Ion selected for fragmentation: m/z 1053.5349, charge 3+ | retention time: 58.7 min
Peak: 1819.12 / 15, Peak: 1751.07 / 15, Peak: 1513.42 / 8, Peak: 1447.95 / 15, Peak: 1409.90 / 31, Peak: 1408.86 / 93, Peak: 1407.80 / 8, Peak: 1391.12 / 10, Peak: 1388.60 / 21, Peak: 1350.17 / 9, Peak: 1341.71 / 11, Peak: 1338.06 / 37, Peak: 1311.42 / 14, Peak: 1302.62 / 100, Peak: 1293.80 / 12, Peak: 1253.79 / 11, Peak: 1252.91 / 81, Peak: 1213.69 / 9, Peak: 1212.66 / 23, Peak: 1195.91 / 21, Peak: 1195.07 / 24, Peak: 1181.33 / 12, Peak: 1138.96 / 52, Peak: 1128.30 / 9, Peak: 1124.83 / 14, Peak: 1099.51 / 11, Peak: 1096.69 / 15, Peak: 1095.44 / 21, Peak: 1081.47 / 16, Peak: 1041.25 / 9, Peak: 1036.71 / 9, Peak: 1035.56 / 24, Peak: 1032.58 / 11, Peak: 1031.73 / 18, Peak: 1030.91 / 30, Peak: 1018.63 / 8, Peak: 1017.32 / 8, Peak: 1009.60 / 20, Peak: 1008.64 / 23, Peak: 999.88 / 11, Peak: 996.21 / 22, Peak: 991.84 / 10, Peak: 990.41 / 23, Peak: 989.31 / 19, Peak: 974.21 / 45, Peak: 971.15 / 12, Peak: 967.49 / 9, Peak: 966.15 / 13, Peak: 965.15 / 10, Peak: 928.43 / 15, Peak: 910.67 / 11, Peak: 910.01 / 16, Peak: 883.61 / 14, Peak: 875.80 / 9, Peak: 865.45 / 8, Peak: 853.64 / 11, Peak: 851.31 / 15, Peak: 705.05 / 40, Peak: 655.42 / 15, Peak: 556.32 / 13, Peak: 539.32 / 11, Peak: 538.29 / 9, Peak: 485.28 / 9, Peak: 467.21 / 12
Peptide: [Carbamidomethyl]-DPNTAVDISEIKPVTLPTDEDSILEYVK
Assignment confidence: 0.65
Runners-up: D[Carbamidomethyl]PNTAVDISEIKPVTLPTDEDSILEYVK (0.05)
Explained peaks (top candidate):
m/z 1302.62: y23²⁺
m/z 1408.86: y12
m/z 1252.91: y22²⁺
m/z 1138.96: y20²⁺
m/z 974.21: y17²⁺
m/z 705.05: y12²⁺
m/z 1338.06: y24²⁺
m/z 1409.90: y12+i
m/z 1030.91: y18²⁺
m/z 1195.07: y21²⁺
m/z 1212.66: b11
m/z 1095.44: y19²⁺ or y9
m/z 1388.60: y25²⁺
m/z 910.01: y16²⁺
m/z 1081.47: b10-H2O
m/z 655.42: b6
m/z 1751.07: b16
m/z 1819.12: y16
m/z 851.31: y7
m/z 1311.42: b24²⁺
m/z 883.61: b8
m/z 556.32: b5
m/z 467.21: b4-H2O
m/z 539.32: b5-NH3
m/z 1099.51: b10
m/z 538.29: y4 or b5-H2O
m/z 485.28: b4
m/z 1213.69: b11+i
m/z 865.45: b8-H2O

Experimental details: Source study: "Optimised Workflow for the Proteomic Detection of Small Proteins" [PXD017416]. The sample under study is from Bacillus subtilis subsp. subtilis str. 168. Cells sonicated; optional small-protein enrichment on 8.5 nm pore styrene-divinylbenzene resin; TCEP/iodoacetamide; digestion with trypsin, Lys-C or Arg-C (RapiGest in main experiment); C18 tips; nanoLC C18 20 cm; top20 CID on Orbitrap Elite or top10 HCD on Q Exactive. The sample: strain: 168 trp+; material: cells (intracellular proteins); extract: Lys-C digest; method: LTQ Orbitrap Elite, CID. Digestion protease: trypsin. Peptide fragmentation: CID. Fragment m/z values are accurate only to about 0.5.